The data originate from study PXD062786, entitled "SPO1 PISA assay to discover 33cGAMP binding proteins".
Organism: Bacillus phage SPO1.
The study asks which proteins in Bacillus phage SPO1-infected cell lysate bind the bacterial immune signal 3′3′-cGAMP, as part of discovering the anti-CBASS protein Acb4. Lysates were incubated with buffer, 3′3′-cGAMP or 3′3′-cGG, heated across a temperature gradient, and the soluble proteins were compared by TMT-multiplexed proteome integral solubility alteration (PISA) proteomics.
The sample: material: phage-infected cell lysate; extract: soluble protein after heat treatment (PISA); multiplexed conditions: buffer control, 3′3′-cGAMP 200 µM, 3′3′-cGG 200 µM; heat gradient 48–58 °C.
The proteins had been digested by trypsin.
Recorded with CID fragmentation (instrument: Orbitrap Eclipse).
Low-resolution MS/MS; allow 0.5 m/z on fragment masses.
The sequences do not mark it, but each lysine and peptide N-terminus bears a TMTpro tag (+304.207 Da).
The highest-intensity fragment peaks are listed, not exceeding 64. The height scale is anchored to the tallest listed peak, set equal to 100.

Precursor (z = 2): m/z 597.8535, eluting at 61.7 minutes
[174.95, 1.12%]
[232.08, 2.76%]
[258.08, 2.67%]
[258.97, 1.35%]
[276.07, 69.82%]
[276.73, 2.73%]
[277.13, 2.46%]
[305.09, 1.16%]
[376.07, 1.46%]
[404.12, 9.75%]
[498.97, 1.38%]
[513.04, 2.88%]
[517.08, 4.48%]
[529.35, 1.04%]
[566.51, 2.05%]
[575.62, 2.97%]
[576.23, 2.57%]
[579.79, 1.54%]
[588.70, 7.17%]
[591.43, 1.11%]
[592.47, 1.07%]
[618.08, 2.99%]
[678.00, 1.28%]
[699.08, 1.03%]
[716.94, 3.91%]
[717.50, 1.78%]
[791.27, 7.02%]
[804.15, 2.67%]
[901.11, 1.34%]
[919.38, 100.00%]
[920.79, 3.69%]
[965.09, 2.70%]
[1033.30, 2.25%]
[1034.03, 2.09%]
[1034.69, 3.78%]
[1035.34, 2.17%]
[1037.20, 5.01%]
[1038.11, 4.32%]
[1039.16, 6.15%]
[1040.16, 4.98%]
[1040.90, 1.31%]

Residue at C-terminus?
R = arginine.

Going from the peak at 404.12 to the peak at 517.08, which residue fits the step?
With a residue mass of 113.08, leucine or isoleucine (L/I) matches the gap of 112.96.

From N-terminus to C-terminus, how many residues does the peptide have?
It has 8 residues.

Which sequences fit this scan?
VITVSDTR (confidence 98%)

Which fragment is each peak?
174.95  y1 +R
276.07  y2 +T
791.27  y7
404.12  b1 +V
517.08  b2 +I
919.38  b6
258.08  y2-H2O
588.70  prec-H2O 2+